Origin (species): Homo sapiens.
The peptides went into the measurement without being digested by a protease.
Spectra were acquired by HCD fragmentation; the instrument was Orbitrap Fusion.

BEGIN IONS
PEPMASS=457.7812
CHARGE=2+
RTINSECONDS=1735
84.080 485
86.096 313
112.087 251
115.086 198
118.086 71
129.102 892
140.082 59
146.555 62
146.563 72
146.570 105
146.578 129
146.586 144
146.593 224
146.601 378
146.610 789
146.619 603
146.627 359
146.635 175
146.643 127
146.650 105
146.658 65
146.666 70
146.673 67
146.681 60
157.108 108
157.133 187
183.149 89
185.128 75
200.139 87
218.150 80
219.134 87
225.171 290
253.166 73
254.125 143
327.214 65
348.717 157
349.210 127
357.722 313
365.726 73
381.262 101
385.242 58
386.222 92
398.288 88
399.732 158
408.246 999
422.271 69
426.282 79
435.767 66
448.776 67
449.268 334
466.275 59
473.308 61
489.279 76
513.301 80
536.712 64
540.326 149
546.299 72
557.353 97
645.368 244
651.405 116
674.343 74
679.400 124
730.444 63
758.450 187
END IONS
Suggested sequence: RLGVGGRTV (firm, 98%)
PTMs: none
Precursor mass error: +2.3 ppm
Explained intensity: 21%
Neutral mass: 913.548 Da
Order taken from the database: none
Fragment annotation: 86.096 L/I immonium, 112.087 R-NH3 immonium, 118.086 y1, 219.134 y2, 253.166 b2-NH3, 327.214 b3, 348.717 b7++, 398.288 a4, 426.282 b4, 448.776 precursor-H2O++, 449.268 precursor-NH3++, 466.275 b5-NH3, 489.279 y5, 540.326 b6, 645.368 y7, 679.400 b7-NH3, 758.450 y8